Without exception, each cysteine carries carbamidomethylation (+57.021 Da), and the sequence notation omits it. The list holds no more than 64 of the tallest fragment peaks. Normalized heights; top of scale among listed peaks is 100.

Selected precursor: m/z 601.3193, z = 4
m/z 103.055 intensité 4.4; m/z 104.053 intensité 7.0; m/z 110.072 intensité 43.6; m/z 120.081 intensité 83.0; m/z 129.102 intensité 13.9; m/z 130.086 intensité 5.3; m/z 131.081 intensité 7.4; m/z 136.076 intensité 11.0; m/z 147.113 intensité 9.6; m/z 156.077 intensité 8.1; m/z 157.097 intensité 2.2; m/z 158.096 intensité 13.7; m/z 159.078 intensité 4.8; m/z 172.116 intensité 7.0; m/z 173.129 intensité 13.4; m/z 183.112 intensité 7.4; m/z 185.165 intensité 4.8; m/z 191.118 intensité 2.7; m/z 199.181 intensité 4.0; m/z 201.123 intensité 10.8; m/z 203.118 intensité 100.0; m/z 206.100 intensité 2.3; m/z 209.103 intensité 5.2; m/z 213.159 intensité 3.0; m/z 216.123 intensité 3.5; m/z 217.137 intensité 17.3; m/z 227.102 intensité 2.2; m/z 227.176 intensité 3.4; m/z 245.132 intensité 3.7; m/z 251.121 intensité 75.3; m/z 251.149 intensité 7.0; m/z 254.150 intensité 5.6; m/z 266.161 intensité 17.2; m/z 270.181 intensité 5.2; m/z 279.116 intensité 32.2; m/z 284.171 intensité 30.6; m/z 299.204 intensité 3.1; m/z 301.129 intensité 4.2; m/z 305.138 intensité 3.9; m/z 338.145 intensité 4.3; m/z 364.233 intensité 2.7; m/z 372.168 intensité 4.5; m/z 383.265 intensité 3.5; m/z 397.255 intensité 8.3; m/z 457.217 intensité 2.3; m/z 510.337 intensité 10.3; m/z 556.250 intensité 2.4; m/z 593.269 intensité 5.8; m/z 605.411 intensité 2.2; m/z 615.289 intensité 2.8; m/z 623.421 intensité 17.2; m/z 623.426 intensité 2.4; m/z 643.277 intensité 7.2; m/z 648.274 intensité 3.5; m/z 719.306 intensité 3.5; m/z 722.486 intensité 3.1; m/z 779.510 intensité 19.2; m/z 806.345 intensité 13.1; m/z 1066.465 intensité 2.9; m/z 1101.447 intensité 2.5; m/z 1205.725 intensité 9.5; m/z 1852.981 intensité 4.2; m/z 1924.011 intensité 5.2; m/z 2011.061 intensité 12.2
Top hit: FMISAFEAHYPESLGVLLIHK
Estimated confidence: near certain, 99%
PTMs: none
Elemental formula: C114H172N26O29S
Calculated mass: 2401.2504 Da
Error: -1.0 ppm
Bond coverage: 12 of 20
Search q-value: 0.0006
Measured neutral mass: 2401.248 Da
Fragment annotation:
m/z 103.055 intensité 4.4 n/a; m/z 104.053 intensité 7.0 M immonium; m/z 110.072 intensité 43.6 H immonium; m/z 120.081 intensité 83.0 F immonium; m/z 129.102 intensité 13.9 y1-H2O; m/z 130.086 intensité 5.3 y1-NH3; m/z 131.081 intensité 7.4 internal SA-CO; m/z 136.076 intensité 11.0 Y immonium; m/z 147.113 intensité 9.6 y1; m/z 156.077 intensité 8.1 n/a; m/z 157.097 intensité 2.2 internal GV; m/z 158.096 intensité 13.7 n/a; m/z 159.078 intensité 4.8 internal SA; m/z 172.116 intensité 7.0 n/a; m/z 173.129 intensité 13.4 internal IS-CO; m/z 183.112 intensité 7.4 internal IS-H2O; m/z 185.165 intensité 4.8 internal VL-CO; m/z 191.118 intensité 2.7 n/a; m/z 199.181 intensité 4.0 internal LL-CO; m/z 201.123 intensité 10.8 internal IS; m/z 203.118 intensité 100.0 n/a; m/z 206.100 intensité 2.3 n/a; m/z 209.103 intensité 5.2 internal AH; m/z 213.159 intensité 3.0 internal VL; m/z 216.123 intensité 3.5 n/a; m/z 217.137 intensité 17.3 internal MI-CO; m/z 227.102 intensité 2.2 internal PE; m/z 227.176 intensité 3.4 internal LL; m/z 245.132 intensité 3.7 internal MI; m/z 251.121 intensité 75.3 a2; m/z 251.149 intensité 7.0 internal IH; m/z 254.150 intensité 5.6 n/a; m/z 266.161 intensité 17.2 y2-H2O; m/z 270.181 intensité 5.2 internal LGV; m/z 279.116 intensité 32.2 b2; m/z 284.171 intensité 30.6 y2; m/z 299.204 intensité 3.1 n/a; m/z 301.129 intensité 4.2 internal HY; m/z 305.138 intensité 3.9 n/a; m/z 338.145 intensité 4.3 internal EAH; m/z 364.233 intensité 2.7 internal LIH; m/z 372.168 intensité 4.5 internal AHY; m/z 383.265 intensité 3.5 internal LGVL; m/z 397.255 intensité 8.3 y3; m/z 457.217 intensité 2.3 n/a; m/z 510.337 intensité 10.3 y4; m/z 556.250 intensité 2.4 n/a; m/z 593.269 intensité 5.8 n/a; m/z 605.411 intensité 2.2 n/a; m/z 615.289 intensité 2.8 n/a; m/z 623.421 intensité 17.2 n/a; m/z 623.426 intensité 2.4 y5; m/z 643.277 intensité 7.2 n/a; m/z 648.274 intensité 3.5 n/a; m/z 719.306 intensité 3.5 n/a; m/z 722.486 intensité 3.1 y6; m/z 779.510 intensité 19.2 y7; m/z 806.345 intensité 13.1 n/a; m/z 1066.465 intensité 2.9 n/a; m/z 1101.447 intensité 2.5 n/a; m/z 1205.725 intensité 9.5 y11; m/z 1852.981 intensité 4.2 y16; m/z 1924.011 intensité 5.2 y17; m/z 2011.061 intensité 12.2 y18

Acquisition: Protein cleavage by trypsin. Recorded on Q Exactive. Multiply charged fragments may be listed at their singly charged m/z, since the data were charge-deconvoluted.